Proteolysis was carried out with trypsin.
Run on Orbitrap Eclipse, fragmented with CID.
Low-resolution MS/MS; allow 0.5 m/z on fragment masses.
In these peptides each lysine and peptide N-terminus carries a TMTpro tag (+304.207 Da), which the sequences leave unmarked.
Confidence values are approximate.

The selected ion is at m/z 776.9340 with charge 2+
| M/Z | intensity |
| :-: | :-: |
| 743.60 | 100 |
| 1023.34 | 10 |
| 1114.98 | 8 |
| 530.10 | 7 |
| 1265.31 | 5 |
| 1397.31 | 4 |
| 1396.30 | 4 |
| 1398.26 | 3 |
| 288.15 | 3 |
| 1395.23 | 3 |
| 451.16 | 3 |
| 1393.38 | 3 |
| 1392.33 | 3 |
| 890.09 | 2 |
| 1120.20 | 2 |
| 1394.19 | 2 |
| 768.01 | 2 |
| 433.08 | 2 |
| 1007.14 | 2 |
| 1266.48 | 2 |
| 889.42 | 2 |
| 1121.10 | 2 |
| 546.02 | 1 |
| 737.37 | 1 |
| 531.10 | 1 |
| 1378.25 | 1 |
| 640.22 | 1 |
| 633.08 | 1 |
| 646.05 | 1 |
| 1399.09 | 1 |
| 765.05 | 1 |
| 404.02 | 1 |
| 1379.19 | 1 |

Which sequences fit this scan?
QLSFQDIEIR (99%)

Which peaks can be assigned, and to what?
288.15 = y2, 530.10 = y4, 1120.20 = y9, 433.08 = b1, 1023.34 = b6, 1265.31 = b8, 768.01 = p-H2O²⁺, 531.10 = y4+i, 1121.10 = y9+i, 1266.48 = b8+i

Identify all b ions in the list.
b1, b6 and b8.

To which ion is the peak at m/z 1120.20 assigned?
m/z: 1120.20 | Ion: y9 | Description: the last 9 residues (LSFQDIEIR), charge 1+

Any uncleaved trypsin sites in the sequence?
Zero missed sites.

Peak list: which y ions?
y2, y4 and y9.